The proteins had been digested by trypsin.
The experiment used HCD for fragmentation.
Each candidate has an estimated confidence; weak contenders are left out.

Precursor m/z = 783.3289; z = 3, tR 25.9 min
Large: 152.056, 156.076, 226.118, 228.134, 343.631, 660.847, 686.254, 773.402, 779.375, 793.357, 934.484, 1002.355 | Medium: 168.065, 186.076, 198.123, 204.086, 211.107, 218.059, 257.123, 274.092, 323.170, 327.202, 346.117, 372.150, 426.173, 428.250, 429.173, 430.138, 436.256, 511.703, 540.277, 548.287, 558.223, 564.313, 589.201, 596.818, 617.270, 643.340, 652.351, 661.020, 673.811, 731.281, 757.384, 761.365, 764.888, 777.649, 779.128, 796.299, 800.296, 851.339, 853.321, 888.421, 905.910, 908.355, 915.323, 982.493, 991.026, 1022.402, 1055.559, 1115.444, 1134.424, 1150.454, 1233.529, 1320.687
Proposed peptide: VQVTSQNMGC[Carbamidomethyl]QISDNPC[Carbamidomethyl]GN[Deamidated]TH
ID confidence: secure
Modifications: carbamidomethylation on C10, carbamidomethylation on C17 and deamidation on N19
Chemical formula: C91H146N30O37S3
Explained intensity: 43%
Bonds covered: 16 of 20
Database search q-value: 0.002
Neutral mass: 2346.965 Da
Annotated peaks: 156.076 is y1+, 211.107 is b2-NH3+, 218.059 is int GC[Carbamidomethyl], 228.134 is b2+, 257.123 is y2+, 327.202 is b3+, 343.631 is y6++, 346.117 is int GC[Carbamidomethyl]Q, 372.150 is y3+, 428.250 is b4+, 429.173 is y4+, 430.138 is int PC[Carbamidomethyl]GN[Deamidated], 558.223 is y10++, 589.201 is y5+, 643.340 is b6+, 686.254 is y6+, 757.384 is b7+, 777.649 is precursor-NH3+++, 796.299 is y14++, 800.296 is y7+, 853.321 is y15++, 888.421 is b8+, 915.323 is y8+, 1002.355 is y9+, 1115.444 is y10+, 1233.529 is b11+